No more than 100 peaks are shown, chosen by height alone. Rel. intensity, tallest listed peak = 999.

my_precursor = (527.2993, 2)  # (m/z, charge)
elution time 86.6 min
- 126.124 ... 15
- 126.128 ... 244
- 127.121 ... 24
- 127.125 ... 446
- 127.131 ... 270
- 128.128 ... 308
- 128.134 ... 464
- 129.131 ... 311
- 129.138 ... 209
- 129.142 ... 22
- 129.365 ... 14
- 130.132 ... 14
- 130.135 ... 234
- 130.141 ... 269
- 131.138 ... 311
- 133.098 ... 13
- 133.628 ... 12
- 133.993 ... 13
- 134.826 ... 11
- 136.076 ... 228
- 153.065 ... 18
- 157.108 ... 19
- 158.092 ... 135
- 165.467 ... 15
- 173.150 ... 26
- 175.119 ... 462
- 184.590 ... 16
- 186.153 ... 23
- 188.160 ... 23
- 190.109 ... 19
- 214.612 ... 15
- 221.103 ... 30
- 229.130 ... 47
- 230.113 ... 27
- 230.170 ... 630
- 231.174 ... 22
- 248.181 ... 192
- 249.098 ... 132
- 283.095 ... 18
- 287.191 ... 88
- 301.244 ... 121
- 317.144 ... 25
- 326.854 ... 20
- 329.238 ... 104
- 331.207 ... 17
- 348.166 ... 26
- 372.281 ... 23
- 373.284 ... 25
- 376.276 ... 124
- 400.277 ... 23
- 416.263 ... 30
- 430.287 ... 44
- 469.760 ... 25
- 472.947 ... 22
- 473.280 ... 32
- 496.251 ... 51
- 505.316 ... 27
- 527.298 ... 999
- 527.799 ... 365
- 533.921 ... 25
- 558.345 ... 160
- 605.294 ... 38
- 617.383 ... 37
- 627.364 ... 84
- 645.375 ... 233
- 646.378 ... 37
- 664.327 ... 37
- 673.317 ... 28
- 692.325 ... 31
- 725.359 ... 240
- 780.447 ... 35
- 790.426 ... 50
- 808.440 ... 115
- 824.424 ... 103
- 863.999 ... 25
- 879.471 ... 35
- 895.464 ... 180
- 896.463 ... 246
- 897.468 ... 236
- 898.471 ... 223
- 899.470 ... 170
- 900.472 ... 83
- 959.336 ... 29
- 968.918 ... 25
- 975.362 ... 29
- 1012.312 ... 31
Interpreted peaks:
527.298	prec++
230.170	cleaved tag
128.134	tag reporter
175.119	y1
127.125	tag reporter
527.799	prec++ isotope
129.131	tag reporter
131.138	tag reporter
128.128	tag reporter
127.131	tag reporter
130.141	tag reporter
126.128	tag reporter
725.359	y6
130.135	tag reporter
645.375	b4
136.076	immonium Y
129.138	tag reporter
558.345	b3
158.092	y1-NH3
301.244	a1
808.440	b5
329.238	b1
627.364	b4-H2O
496.251	y4
790.426	b5-H2O
229.130	y2-NH3
430.287	b2
646.378	b4 isotope
617.383	a4
780.447	a5
879.471	b6
230.113	internal TQ
317.144	internal TQS
127.121	tag reporter
231.174	cleaved tag isotope
129.142	tag reporter
157.108	y1-H2O
126.124	tag reporter
130.132	tag reporter
First choice: [TMT6plex]-VTQSYAR [0.95]
PTMs: a TMT 6/10/11-plex tag on the N-terminus
Protein match: Serine/threonine-protein kinase SMG1 (SMG1, Q96Q15)
Protein positions: 2313-2319
Taxon: Homo sapiens

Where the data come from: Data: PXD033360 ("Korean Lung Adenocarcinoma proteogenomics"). The sample comes from Homo sapiens. The sample: material: lung tissue; clinical group: never-smoker lung adenocarcinoma without EGFR or ALK alteration; extract: tryptic peptides, high-pH reversed-phase fraction, global proteome; fraction: 15. Digestion was done with trypsin. Instrument: Q Exactive; fragmentation: HCD.